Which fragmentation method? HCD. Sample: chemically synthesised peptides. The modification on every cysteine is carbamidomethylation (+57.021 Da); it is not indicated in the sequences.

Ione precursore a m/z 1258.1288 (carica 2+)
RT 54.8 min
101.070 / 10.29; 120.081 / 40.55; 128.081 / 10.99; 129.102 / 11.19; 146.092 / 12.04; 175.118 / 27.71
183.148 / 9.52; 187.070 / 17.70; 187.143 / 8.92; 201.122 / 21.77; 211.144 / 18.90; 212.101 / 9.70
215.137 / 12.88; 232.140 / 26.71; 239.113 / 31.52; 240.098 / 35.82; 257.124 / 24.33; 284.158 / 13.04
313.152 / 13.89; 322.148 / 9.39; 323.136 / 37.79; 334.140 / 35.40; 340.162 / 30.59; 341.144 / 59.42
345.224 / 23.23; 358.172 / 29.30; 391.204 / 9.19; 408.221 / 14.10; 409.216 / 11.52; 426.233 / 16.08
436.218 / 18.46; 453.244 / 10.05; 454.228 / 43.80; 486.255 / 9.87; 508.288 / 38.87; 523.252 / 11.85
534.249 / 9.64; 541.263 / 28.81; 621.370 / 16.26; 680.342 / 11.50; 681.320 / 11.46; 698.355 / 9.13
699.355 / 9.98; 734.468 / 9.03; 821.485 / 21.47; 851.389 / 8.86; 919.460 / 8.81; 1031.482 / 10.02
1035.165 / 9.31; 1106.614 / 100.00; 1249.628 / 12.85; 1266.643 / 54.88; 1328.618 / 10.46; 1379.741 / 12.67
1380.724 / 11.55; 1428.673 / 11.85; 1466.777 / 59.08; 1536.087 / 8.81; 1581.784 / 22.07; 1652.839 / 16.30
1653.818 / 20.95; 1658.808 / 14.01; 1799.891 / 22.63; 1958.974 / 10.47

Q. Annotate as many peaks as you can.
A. a1 101.070, immonium F 120.081, y1 175.118, int. AD 187.070, int. TL-28 187.143, int. LS 201.122, int. TL 215.137, y2 232.140, b2-18 239.113, b2-17 240.098, b2 257.124, int. FAD 334.140, b3-18 340.162, b3-17 341.144, y3 345.224, b3 358.172, b4-18 453.244, b4-17 454.228, int. PSTSL 486.255, y4 508.288, b5-17 541.263, y5 621.370, b7-18 698.355, y6 734.468, y7 821.485, b10-18 1031.482, y10 1106.614, b12 1249.628, y11 1266.643, y12 1379.741, y13 1466.777, y14 1581.784, y15 1652.839, y16 1799.891

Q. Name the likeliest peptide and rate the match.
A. QQTLSSAFADSLCPSTSLLYLGR
ID confidence: 0.99
Runners-up: none

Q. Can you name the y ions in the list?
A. y1, y2, y3, y4, y5, y6, y7, y10, y11, y12, y13, y14, y15 and y16.

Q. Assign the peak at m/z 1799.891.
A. The peak at m/z 1799.891 comes from y16, that is, the last 16 residues (FADSLCPSTSLLYLGR), charge 1+.

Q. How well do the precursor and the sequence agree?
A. Calculated m/z 1258.1285 implies an error of +0.2 ppm.